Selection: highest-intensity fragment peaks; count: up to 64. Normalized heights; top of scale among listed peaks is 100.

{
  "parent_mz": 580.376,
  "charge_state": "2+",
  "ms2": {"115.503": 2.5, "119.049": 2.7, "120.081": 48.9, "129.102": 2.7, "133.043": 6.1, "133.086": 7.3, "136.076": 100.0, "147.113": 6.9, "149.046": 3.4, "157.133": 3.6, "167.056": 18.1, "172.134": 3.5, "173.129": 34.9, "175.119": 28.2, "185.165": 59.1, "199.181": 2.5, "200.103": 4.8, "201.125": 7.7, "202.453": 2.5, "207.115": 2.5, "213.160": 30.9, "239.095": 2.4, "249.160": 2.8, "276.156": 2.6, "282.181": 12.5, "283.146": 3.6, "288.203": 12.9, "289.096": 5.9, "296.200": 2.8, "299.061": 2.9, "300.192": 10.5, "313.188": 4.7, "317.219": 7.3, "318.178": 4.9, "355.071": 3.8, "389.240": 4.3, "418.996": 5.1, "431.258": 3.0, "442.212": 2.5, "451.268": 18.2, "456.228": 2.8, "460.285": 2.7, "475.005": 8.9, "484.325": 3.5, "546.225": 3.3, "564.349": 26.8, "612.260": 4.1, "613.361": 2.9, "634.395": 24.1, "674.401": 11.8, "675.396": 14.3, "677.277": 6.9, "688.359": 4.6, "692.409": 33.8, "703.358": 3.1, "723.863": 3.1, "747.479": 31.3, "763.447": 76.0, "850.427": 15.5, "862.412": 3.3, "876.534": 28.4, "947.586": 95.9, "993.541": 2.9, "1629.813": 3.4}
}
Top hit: VLSILGFLGLK
Estimated confidence: 0.99
Matched intensity: 36% | Bond coverage: 6 of 10 | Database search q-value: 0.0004 | Protein: Uncharacterized protein (Tb04.2H8.1280, D6XFL2) | Position in protein: 240-250 | Taxon: Trypanosoma brucei | Order not shown by the fragments: V1-L2, G6-L8, G9-L10
What each peak is: 120.081: imm F, 129.102: y1-H2O, 147.113: y1, 185.165: a2, 213.160: b2, 282.181: b3-H2O, 300.192: b3, 317.219: y3, 634.395: y6, 747.479: y7, 947.586: y9

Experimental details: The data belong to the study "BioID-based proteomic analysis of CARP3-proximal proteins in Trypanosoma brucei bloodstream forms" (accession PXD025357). The sample under study is from Trypanosoma brucei. Recorded for this sample: material: cells; time: bloodstream form. The protein sample was treated with trypsin for digestion. Which instrument? Q Exactive. Processing: isotope clusters collapsed and converted to charge 1; other peaks left as measured.